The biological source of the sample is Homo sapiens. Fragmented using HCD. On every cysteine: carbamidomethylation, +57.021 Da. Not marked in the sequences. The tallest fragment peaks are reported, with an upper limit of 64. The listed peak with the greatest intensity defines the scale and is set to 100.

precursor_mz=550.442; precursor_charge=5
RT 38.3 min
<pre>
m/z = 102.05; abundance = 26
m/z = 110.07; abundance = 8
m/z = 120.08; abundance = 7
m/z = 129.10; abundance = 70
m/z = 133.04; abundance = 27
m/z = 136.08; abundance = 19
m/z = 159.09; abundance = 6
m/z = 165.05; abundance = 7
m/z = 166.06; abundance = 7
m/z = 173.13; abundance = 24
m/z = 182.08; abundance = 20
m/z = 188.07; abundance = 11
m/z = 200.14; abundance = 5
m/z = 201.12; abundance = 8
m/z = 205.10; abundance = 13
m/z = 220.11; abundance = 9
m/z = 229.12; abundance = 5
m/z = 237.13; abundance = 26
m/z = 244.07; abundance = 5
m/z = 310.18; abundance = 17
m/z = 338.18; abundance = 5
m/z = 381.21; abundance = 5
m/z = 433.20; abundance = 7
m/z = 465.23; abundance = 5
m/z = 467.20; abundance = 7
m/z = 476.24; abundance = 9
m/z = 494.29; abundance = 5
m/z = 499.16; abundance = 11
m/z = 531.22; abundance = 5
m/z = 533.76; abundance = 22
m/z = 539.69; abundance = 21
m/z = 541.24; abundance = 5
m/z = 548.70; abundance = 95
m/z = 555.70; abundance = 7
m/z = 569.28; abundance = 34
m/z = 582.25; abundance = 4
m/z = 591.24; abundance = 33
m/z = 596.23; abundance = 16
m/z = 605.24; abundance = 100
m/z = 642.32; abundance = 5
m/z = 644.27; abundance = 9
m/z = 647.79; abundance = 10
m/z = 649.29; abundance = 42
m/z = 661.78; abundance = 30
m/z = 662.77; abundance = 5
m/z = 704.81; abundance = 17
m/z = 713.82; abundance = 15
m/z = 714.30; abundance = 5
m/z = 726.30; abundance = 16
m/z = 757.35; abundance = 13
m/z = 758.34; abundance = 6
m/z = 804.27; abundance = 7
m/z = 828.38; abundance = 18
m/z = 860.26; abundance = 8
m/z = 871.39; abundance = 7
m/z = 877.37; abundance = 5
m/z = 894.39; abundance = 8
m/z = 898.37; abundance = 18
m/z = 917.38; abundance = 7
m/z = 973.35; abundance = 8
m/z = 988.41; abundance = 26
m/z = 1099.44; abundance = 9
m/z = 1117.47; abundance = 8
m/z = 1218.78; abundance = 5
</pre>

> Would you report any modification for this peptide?
No, there is none to report.

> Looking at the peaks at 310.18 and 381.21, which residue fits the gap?
Here the gap is 71.03, a match for alanine (A) with its residue mass of 71.04.

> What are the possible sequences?
  VHTECCHGDLLECADDRADLAKY: almost certain

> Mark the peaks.
imm. E: 102.05
imm. H: 110.07
imm. C(cam): 133.04
imm. Y: 136.08
y(1): 182.08
int(AK): 200.14
int(DL-CO): 201.12
int(DL): 229.12
b(2): 237.13
y(2): 310.18
b(3): 338.18
y(3): 381.21
y(11)^3+: 433.20
y(8)^2+: 476.24
y(4): 494.29
y(9)^2+: 533.76
b(9)-H2O^2+: 539.69
b(9)^2+: 548.70
y(10)^2+: 569.28
b(10)-H2O^2+: 596.23
b(10)^2+: 605.24
y(11)^2+: 649.29
b(11)^2+: 661.78
y(12)-H2O^2+: 704.81
y(12)^2+: 713.82
b(12)^2+: 726.30